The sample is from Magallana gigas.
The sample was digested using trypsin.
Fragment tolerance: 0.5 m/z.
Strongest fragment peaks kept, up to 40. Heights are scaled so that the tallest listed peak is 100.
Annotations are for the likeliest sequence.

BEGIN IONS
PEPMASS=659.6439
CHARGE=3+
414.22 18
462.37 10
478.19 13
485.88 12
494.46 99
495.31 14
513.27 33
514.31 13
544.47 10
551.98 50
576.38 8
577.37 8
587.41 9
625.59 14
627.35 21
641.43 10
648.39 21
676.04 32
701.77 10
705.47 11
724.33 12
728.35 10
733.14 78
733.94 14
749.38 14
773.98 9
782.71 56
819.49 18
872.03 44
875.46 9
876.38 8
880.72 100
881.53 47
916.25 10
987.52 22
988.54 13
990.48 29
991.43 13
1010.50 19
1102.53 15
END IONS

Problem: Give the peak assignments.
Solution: b4+ (414.22); y4+ (462.37); y9++ (494.46); b5+ (513.27); b5+ M+1 (514.31); b10++ (544.47); y10++ (551.98); y5+ (576.38); y11++ (625.59); b6+ (627.35); y12++ (676.04); y6+ (705.47); b7+ (728.35); y13++ (733.14); b14-H2O++ (749.38); y14++ (782.71); y7+ (819.49); b8+ (875.46); y16++ or b16++ (880.72); b17++ (916.25); y9+ (987.52); y9+ M+1 (988.54); b9+ (990.48); b9+ M+1 (991.43); y10+ (1102.53)

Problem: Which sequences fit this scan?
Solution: GC[Carbamidomethyl]PVVNTFDPANENPFAK
Match probability: 99%

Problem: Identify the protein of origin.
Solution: Integrin alpha second immunoglobulin-like domain-containing protein (A0A8W8M8W7), residues 598 to 615; it is shared, with other genes numbering 1.

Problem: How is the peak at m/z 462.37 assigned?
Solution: For m/z 462.37, the assignment is y4+: the last 4 residues (PFAK), charge 1+.

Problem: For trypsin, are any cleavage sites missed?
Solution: None present.